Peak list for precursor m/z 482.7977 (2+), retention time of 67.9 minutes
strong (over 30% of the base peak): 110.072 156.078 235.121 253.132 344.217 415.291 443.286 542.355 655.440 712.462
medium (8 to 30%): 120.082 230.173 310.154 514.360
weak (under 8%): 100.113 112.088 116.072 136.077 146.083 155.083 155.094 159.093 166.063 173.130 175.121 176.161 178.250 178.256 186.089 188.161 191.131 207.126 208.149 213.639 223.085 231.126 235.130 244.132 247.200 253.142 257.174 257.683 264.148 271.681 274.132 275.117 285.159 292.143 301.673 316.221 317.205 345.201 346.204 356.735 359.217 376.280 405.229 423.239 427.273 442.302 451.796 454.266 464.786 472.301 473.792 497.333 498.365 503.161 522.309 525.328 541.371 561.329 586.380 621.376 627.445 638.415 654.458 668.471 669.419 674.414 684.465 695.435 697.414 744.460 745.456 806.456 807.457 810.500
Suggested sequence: (tmt)-NVVLGPH
Certainty: 99%
Modifications: a TMT 6/10/11-plex tag on the N-terminus; Chemical formula: C41[13C]4H74N11[15N]O11; Theoretical neutral mass: 963.5705 Da; Precursor error: +10.8 ppm; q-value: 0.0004; Taxon: Desulfitobacterium hafniense; Measured neutral mass: 963.581 Da; Specificity: one end was not made by the enzyme; Residues the ladder does not order: none
Ion assignments:
- b3, 542.355
- b2, 443.286
- y1, 156.078
- b5, 712.462
- b1, 344.217
- immonium H, 110.072
- y2-18, 235.121
- b4, 655.440
- y2, 253.132
- a2, 415.291
- y3, 310.154
- whole tag, 230.173
- a3, 514.360
- y4, 423.239
- a4, 627.445
- a1, 316.221
- GP internal, 155.083
- y3-18, 292.143
- p-18^2+, 473.792
- a5, 684.465
- y5, 522.309
- b3-17, 525.328
- b5-17, 695.435
- y4-18, 405.229
- b4-17, 638.415
- y6, 621.376

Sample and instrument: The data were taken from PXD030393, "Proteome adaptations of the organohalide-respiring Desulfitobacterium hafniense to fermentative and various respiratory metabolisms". The biological material was derived from Desulfitobacterium hafniense DCB-2. Experimental condition: strain: DCB-2; material: cells; extract: OFF-Gel peptide fraction; fraction: 10. The peptides come from proteins digested with trypsin. The peptide ions were fragmented by HCD; the mass spectrometer was Orbitrap Fusion Lumos.